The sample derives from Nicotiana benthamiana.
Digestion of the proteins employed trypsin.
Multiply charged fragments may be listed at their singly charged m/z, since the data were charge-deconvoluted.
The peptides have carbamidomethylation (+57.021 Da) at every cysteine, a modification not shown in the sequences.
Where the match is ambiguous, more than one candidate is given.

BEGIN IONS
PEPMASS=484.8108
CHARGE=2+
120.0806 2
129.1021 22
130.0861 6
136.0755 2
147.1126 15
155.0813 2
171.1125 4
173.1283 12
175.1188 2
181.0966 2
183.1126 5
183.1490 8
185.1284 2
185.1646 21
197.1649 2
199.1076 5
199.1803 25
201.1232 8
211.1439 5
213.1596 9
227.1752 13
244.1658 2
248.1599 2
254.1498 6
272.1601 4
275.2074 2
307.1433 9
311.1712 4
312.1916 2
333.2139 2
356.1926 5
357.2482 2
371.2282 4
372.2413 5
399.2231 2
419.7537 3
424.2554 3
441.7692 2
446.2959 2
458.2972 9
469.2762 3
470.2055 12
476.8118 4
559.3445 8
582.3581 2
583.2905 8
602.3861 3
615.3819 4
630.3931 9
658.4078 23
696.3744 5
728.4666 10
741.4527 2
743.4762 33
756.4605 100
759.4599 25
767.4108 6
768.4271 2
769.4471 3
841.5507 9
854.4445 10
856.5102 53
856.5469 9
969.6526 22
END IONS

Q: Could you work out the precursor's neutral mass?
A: With 1.00728 as the proton mass, (m/z − 1.00728) × 2 = 967.607 Da.

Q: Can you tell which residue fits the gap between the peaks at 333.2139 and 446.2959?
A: The residue matching the gap of 113.0820 is leucine or isoleucine (L/I), residue mass 113.0841.

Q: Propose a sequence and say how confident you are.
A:
1) IVPGGVISVK 0.98

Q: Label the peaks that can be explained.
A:
756.46	y8
129.10	y1-H2O
185.16	a2
147.11	y1
213.16	b2
130.09	y1-NH3
254.15	VPG internal
311.17	VPGG internal
419.75	y9-NH3++
602.39	y6
424.26	b5
446.30	y4
333.21	y3

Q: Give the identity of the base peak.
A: Ion y8 is the peak at m/z 756.4605: the last 8 residues (PGGVISVK), charge 1+.

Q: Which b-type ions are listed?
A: b2 and b5.